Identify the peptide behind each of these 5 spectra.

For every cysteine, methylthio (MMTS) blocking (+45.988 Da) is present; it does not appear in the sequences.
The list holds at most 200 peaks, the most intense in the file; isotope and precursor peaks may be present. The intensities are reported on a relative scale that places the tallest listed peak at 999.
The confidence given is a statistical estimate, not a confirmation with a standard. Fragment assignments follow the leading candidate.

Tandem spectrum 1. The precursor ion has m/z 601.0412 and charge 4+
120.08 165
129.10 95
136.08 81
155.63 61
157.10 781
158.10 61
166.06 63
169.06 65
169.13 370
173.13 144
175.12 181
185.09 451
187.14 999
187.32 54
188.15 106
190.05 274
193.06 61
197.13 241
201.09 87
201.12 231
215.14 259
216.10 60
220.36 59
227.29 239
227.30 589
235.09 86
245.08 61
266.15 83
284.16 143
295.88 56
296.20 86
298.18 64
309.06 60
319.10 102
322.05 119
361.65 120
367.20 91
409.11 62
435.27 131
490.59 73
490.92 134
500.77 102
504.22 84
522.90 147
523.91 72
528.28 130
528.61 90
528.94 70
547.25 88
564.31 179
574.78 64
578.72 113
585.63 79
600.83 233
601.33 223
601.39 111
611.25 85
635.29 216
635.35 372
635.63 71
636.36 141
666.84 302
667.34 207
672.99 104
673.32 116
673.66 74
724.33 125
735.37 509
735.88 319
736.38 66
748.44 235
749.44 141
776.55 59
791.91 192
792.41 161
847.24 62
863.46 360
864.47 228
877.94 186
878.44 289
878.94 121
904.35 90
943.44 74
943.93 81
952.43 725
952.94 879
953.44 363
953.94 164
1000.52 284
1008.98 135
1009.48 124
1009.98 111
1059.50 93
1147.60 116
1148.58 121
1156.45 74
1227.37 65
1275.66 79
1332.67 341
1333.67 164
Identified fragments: 175.12 is y1+, 435.27 is y3+, 564.31 is y4+, 635.35 is y5+, 748.44 is y6+, 863.46 is y7+, 1000.52 is y8+, 500.77 is y8++, 1147.60 is y9+, 1275.66 is y10+, 1332.67 is y11+, 666.84 is y11++, 735.37 is y12++, 490.59 is y12+++, 791.91 is y13++, 528.28 is y13+++, 877.94 is y15++, 585.63 is y15+++, 952.43 is y16++, 635.29 is y16+++, 1008.98 is y17++, 672.99 is y17+++, 1059.50 is y18++, 185.09 is b2+, 284.16 is b3+, 943.44 is y16-H2O++, 943.93 is y16-NH3++, 266.15 is b3-H2O+, 367.20 is b4-H2O+, 157.10 is a2+, 169.13 is int(PV-CO), 173.13 is int(VT-CO), 187.14 is int(TI-CO), 197.13 is int(PV), 201.09 is int(AE), 201.12 is int(VT), 215.14 is int(TI), 298.18 is int(PVT), 322.05 is int(CGD), 120.08 is imm(F), 158.10 is a2+ isotope, 188.15 is int(TI-CO) isotope, 528.61 is y13+++ isotope, 528.94 is y13+++ 2nd isotope, 635.63 is y16+++ isotope, 636.36 is y5+ isotope, 667.34 is y11++ isotope, 673.32 is y17+++ isotope, 673.66 is y17+++ 2nd isotope, 735.88 is y12++ isotope, 736.38 is y12++ 2nd isotope, 749.44 is y6+ isotope, 792.41 is y13++ isotope, 864.47 is y7+ isotope, 878.44 is y15++ isotope, 878.94 is y15++ 2nd isotope, 952.94 is y16++ isotope, 953.44 is y16++ 2nd isotope, 953.94 is y16++ 3rd isotope, 1009.48 is y17++ isotope, 1009.98 is y17++ 2nd isotope, 1333.67 is y11+ isotope
Top hit: SPVTICGDIHGQFHDLAELFR (99%)
Order not fixed by the main ion series: S1-P2, G7-D8, L19-F20

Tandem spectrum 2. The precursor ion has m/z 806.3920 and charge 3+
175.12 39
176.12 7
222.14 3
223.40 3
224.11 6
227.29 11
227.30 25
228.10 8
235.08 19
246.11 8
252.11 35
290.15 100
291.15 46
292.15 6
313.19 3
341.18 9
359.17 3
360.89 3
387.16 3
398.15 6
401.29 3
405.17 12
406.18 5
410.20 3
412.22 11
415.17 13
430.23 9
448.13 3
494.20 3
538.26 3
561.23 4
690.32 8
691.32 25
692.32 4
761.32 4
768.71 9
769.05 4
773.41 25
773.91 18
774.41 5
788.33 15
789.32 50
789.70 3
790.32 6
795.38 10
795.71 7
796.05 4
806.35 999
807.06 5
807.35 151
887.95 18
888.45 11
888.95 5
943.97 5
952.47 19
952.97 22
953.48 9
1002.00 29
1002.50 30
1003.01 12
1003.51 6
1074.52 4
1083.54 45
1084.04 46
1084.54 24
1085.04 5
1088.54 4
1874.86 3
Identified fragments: 175.12 is y1+, 401.29 is y3+, 773.41 is y13++, 887.95 is y16++, 952.47 is y17++, 1002.00 is y18++, 1083.54 is y19++, 252.11 is b2+, 415.17 is b3+, 235.08 is b2-NH3+, 398.15 is b3-NH3+, 224.11 is a2+, 176.12 is y1+ isotope, 773.91 is y13++ isotope, 774.41 is y13++ 2nd isotope, 888.45 is y16++ isotope, 888.95 is y16++ 2nd isotope, 952.97 is y17++ isotope, 953.48 is y17++ 2nd isotope, 1002.50 is y18++ isotope, 1003.01 is y18++ 2nd isotope, 1003.51 is y18++ 3rd isotope, 1084.04 is y19++ isotope, 1084.54 is y19++ 2nd isotope, 1085.04 is y19++ 3rd isotope
Top hit: NHYVEGGDAGNRENFINELIR (90%)
Source protein: Large ribosomal subunit protein uL30y (RPL7B, P60040)
Order not fixed by the main ion series: N1-H2, G6-D8, A9-E18

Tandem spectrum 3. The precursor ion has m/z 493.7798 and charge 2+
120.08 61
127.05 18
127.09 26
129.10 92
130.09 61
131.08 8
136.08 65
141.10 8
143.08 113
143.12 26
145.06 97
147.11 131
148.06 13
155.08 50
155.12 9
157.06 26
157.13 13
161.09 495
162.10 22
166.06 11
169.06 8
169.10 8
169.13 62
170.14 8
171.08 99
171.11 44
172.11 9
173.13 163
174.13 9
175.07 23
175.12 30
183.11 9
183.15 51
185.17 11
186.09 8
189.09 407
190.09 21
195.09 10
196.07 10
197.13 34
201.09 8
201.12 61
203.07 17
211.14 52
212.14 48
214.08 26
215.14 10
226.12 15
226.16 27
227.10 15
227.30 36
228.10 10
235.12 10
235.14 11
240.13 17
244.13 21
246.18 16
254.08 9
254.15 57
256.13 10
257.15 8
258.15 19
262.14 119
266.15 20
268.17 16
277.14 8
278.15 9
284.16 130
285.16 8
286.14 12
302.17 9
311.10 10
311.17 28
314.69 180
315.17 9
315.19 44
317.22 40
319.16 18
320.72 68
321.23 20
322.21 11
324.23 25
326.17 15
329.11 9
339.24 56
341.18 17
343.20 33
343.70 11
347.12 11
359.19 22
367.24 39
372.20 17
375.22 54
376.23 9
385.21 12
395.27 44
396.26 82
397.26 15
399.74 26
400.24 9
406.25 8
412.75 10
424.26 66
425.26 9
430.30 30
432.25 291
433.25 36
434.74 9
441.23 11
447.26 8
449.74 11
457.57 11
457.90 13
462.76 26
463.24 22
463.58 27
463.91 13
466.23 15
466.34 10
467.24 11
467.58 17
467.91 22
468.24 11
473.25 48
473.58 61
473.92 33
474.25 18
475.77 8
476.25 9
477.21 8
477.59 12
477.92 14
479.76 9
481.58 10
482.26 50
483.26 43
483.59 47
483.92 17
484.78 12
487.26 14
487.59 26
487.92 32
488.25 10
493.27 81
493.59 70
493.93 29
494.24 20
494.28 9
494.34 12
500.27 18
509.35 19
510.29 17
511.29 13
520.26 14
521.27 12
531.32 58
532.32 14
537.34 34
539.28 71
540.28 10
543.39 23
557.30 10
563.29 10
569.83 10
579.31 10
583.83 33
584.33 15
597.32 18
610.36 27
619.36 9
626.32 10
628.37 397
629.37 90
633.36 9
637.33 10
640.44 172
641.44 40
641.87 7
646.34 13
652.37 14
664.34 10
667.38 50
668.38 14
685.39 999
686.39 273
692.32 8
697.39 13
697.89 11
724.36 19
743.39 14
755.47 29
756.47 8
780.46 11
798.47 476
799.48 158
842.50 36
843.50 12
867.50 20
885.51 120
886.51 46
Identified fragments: 147.11 is y1+, 262.14 is y2+, 375.22 is y3+, 432.25 is y4+, 531.32 is y5+, 628.37 is y6+, 314.69 is y6++, 685.39 is y7+, 343.20 is y7++, 798.47 is y8+, 399.74 is y8++, 885.51 is y9+, 189.09 is b2+, 302.17 is b3+, 359.19 is b4+, 129.10 is y1-H2O+, 130.09 is y1-NH3+, 244.13 is y2-H2O+, 610.36 is y6-H2O+, 667.38 is y7-H2O+, 780.46 is y8-H2O+, 867.50 is y9-H2O+, 171.08 is b2-H2O+, 284.16 is b3-H2O+, 341.18 is b4-H2O+, 161.09 is a2+, 484.78 is precursor-H2O++, 127.09 is int(GP-CO), 143.12 is int(LG-CO), 155.08 is int(GP), 169.13 is int(PV-CO), 171.11 is int(LG), 173.13 is int(SL-CO), 183.11 is int(SL-H2O), 197.13 is int(PV), 201.12 is int(SL), 240.13 is int(SLG-H2O), 254.15 is int(GPV), 258.15 is int(SLG), 268.17 is int(LGP), 286.14 is int(GLD), 311.17 is int(GPVG), 367.24 is int(LGPV), 385.21 is int(VGLD), 482.26 is int(PVGLD), 162.10 is a2+ isotope, 170.14 is int(PV-CO) isotope, 174.13 is int(SL-CO) isotope, 190.09 is b2+ isotope, 285.16 is b3-H2O+ isotope, 315.19 is y6++ isotope, 343.70 is y7++ isotope, 376.23 is y3+ isotope, 400.24 is y8++ isotope, 433.25 is y4+ isotope, 532.32 is y5+ isotope, 629.37 is y6+ isotope, 668.38 is y7-H2O+ isotope, 686.39 is y7+ isotope, 799.48 is y8+ isotope, 886.51 is y9+ isotope
Top hit: TSLGPVGLDK (99%)
Order not fixed by the main ion series: none

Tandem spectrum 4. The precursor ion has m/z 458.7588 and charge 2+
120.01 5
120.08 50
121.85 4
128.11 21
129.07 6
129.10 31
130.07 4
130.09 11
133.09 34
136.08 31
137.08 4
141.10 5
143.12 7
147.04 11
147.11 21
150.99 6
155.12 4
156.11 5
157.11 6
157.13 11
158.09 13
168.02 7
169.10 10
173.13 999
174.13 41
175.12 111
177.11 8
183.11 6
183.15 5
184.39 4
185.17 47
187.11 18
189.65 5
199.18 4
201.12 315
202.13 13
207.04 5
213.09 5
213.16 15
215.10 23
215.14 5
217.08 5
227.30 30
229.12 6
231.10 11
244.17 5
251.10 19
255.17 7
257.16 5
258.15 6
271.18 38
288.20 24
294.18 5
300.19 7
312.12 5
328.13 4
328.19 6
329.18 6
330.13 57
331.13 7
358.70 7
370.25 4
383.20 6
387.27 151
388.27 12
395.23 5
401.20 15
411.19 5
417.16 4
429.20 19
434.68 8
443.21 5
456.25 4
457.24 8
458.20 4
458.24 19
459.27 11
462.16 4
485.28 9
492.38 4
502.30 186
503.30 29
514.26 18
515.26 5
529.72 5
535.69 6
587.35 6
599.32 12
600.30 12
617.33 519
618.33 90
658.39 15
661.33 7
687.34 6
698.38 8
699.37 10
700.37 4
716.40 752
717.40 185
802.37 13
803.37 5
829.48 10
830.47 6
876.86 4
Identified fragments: 175.12 is y1+, 288.20 is y2+, 387.27 is y3+, 502.30 is y4+, 617.33 is y5+, 716.40 is y6+, 358.70 is y6++, 829.48 is y7+, 201.12 is b2+, 300.19 is b3+, 157.11 is y1-H2O+, 158.09 is y1-NH3+, 271.18 is y2-NH3+, 370.25 is y3-NH3+, 485.28 is y4-NH3+, 599.32 is y5-H2O+, 600.30 is y5-NH3+, 698.38 is y6-H2O+, 699.37 is y6-NH3+, 183.11 is b2-H2O+, 173.13 is a2+, 185.17 is int(LV-CO), 187.11 is int(VD-CO), 213.16 is int(LV), 215.10 is int(VD), 328.19 is int(LVD), 330.13 is int(VDD), 429.20 is int(VDDV), 443.21 is int(LVDD), 174.13 is a2+ isotope, 202.13 is b2+ isotope, 331.13 is int(VDD) isotope, 388.27 is y3+ isotope, 503.30 is y4+ isotope, 618.33 is y5+ isotope, 700.37 is y6-NH3+ isotope, 717.40 is y6+ isotope
Top hit: SLVDDVLR (99%)
Source protein: Probable voltage-gated potassium channel subunit beta (KAB1, O23016)
Order not fixed by the main ion series: none

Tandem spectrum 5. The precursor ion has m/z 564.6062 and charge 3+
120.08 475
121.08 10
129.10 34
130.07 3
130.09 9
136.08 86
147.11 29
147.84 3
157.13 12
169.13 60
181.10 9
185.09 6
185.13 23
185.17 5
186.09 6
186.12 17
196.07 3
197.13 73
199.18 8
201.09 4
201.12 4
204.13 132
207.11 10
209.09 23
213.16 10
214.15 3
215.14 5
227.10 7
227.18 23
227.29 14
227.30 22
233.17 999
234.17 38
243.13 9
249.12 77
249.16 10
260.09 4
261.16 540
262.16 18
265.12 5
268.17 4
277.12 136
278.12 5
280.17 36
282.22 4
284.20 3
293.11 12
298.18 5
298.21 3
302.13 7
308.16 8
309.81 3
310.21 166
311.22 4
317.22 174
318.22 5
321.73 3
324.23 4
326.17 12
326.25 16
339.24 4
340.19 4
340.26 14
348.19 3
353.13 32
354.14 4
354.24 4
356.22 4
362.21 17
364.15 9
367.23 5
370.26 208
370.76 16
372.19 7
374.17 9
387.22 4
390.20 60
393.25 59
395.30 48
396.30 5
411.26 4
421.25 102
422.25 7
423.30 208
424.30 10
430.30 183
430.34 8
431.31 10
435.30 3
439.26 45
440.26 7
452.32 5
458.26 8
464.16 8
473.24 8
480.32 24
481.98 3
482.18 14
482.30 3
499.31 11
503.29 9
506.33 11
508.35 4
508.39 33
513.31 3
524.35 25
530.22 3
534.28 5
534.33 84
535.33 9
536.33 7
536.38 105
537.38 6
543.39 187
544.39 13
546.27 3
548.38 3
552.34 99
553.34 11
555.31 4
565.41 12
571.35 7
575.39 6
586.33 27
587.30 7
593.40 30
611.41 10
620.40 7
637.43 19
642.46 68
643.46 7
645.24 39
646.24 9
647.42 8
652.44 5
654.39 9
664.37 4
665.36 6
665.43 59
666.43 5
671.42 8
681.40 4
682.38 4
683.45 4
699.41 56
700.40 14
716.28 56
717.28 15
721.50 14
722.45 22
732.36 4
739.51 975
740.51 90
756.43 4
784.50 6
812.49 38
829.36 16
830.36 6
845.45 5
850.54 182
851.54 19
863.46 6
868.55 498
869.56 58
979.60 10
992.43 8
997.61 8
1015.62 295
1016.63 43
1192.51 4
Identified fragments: 147.11 is y1+, 204.13 is y2+, 353.13 is y3+, 482.18 is y4+, 645.24 is y5+, 716.28 is y6+, 829.36 is y7+, 992.43 is y8+, 1192.51 is y10+, 185.13 is b2+, 298.21 is b3+, 571.35 is b6+, 700.40 is b7+, 863.46 is b8+, 129.10 is y1-H2O+, 130.09 is y1-NH3+, 186.12 is y2-H2O+, 464.16 is y4-H2O+, 482.30 is b5-H2O+, 682.38 is b7-H2O+, 845.45 is b8-H2O+, 157.13 is a2+, 136.08 is imm(Y), 354.14 is y3+ isotope, 646.24 is y5+ isotope, 717.28 is y6+ isotope, 830.36 is y7+ isotope
Top hit: IALTTAEYLAYECGK (90%)
Order not fixed by the main ion series: I1-A2

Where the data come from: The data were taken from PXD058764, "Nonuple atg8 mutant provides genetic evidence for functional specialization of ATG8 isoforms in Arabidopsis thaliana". The biological material was derived from Arabidopsis thaliana. Sample details: strain: Col-0; material: seedlings, 7-day-old; extract: streptavidin pull-down of biotinylated proteins, on-bead trypsin digest. The digest was prepared with trypsin. Precursors were fragmented using HCD; instrument: Orbitrap Exploris 480.